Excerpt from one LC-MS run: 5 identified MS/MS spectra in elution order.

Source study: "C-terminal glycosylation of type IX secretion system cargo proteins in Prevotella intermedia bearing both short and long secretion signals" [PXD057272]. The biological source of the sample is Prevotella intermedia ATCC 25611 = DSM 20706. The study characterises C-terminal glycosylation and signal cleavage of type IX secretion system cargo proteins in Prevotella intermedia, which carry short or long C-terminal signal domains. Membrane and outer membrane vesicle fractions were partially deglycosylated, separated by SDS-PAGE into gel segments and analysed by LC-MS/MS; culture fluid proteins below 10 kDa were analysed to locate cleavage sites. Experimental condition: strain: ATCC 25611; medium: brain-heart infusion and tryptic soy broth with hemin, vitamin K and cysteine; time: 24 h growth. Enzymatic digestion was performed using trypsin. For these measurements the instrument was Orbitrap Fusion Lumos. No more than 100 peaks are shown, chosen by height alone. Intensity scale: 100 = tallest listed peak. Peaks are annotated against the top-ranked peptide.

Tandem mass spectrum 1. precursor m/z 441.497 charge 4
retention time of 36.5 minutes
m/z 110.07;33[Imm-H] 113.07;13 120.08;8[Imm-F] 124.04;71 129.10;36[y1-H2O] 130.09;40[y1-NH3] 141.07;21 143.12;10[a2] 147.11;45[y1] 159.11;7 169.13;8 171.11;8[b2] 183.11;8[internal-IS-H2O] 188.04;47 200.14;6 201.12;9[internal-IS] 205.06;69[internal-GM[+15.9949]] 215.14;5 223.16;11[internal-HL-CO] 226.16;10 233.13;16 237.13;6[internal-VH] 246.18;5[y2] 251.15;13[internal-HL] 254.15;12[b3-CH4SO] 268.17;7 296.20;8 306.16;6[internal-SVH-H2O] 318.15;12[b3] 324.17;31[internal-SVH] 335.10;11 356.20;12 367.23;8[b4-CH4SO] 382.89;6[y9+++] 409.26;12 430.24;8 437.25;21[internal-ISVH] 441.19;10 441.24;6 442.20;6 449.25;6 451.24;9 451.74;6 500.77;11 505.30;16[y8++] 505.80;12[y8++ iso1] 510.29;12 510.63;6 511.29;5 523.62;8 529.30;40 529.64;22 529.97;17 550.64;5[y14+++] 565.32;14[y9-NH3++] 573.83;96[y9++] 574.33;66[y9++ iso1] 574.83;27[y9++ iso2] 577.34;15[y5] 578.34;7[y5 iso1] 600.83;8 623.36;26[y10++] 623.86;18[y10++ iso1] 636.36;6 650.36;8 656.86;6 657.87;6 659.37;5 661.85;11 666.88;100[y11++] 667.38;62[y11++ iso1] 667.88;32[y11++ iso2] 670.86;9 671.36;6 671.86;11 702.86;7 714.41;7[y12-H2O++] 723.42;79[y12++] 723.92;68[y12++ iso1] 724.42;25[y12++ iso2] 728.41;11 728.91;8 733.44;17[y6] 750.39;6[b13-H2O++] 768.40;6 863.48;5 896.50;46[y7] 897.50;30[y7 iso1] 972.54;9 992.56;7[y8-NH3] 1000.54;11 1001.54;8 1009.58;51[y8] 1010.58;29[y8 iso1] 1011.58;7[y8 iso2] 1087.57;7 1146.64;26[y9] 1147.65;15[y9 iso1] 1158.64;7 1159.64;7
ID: IGM[+15.9949]ISVHLYRPFSVK
Conf.: very strong, 99%
Close rivals: none
Bond coverage: 12 of 14
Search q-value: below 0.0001
Precursor neutral mass: 1761.959 Da

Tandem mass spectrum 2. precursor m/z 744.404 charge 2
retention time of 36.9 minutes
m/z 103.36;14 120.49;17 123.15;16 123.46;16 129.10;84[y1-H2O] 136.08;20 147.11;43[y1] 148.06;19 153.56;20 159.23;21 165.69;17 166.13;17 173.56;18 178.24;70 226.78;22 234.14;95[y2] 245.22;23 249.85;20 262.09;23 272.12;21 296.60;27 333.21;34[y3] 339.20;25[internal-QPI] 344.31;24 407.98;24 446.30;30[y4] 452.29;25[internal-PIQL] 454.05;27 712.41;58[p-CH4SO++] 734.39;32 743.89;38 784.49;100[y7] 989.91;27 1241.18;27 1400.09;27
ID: KM[+15.9949]NWQPIQLVSK
Conf.: strong, 90%
Close rivals: none
Bond coverage: 5 of 11
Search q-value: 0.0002
Precursor neutral mass: 1486.793 Da

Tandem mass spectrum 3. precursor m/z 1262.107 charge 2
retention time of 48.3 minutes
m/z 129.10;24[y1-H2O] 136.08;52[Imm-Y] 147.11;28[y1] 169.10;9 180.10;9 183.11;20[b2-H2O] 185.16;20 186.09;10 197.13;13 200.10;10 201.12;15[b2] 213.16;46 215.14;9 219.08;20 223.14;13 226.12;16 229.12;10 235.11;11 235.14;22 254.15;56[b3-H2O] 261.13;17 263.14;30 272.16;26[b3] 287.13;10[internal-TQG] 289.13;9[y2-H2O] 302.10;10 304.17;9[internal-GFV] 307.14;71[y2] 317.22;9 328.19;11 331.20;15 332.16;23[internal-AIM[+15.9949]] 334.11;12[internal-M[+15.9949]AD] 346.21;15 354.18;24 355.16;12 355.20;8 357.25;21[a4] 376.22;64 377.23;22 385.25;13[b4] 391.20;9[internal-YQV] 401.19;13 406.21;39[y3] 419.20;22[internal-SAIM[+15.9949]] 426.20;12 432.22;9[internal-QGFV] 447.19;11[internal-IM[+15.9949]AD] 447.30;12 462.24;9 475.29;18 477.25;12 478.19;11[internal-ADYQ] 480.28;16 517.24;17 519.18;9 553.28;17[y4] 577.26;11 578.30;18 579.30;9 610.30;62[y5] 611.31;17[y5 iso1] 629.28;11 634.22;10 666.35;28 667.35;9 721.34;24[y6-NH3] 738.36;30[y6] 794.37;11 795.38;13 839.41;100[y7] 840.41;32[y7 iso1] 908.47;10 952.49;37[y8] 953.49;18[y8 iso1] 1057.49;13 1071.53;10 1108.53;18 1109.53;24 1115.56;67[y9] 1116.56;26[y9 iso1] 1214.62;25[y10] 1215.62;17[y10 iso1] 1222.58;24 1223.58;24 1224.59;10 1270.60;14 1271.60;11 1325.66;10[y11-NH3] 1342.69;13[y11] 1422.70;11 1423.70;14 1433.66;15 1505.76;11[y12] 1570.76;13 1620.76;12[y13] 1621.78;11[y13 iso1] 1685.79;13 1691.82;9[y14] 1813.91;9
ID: LSAIM[+15.9949]ADNADYQVYITQGFVC[+57.0215]K
Conf.: strong, 90%
Close rivals: none
Bond coverage: 17 of 21
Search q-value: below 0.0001
Precursor neutral mass: 2522.199 Da
Likely interfering peptide: LVYVYAQDFTVNGGSLSETMAQK (2+), giving 213.16 b2 | 346.21 y3 | 376.22 b3 | 475.29 b4 | 477.25 y4 | 578.30 y5 | 794.37 y7 | 1108.53 y11 | 1222.58 y12 | 1422.70 y14

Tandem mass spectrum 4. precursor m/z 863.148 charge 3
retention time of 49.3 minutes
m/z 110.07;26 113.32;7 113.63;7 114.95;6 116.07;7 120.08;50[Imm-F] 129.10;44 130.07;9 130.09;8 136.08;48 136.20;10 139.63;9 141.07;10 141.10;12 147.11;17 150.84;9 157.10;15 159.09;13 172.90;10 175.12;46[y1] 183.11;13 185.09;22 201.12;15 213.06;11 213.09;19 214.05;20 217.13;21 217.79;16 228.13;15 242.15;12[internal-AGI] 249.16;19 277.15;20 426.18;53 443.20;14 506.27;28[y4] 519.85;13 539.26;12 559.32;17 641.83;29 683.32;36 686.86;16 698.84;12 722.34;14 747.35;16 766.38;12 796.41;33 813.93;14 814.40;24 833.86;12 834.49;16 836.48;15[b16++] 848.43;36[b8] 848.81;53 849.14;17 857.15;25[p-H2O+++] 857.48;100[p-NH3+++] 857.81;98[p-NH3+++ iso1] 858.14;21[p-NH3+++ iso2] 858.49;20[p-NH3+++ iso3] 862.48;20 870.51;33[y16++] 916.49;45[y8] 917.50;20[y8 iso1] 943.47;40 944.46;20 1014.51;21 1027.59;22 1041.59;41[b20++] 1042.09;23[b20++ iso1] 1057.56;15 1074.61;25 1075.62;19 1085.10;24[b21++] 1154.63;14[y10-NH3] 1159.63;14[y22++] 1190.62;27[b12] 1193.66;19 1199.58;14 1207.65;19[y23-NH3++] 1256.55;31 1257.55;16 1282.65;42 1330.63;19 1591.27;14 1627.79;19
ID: RITGTGFDLTAGIIVRPALESPFR
Conf.: strong, 90%
Close rivals: none
Bond coverage: 7 of 23
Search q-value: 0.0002
Precursor neutral mass: 2586.422 Da

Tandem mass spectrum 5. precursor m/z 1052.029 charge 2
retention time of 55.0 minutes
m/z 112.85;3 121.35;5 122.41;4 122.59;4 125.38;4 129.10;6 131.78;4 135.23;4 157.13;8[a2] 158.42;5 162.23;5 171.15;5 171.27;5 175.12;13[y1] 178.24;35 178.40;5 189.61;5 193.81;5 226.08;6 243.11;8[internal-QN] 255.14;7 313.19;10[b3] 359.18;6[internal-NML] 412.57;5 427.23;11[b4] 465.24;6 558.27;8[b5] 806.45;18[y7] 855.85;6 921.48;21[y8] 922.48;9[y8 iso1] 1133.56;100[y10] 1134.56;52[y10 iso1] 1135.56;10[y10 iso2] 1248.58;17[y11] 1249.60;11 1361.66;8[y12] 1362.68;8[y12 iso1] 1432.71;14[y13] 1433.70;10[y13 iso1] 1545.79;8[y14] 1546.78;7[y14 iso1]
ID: AIQNMLALDPDDSVNAFLR
Conf.: very strong, 99%
Close rivals: none
Bond coverage: 10 of 18
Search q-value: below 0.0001
Precursor neutral mass: 2102.043 Da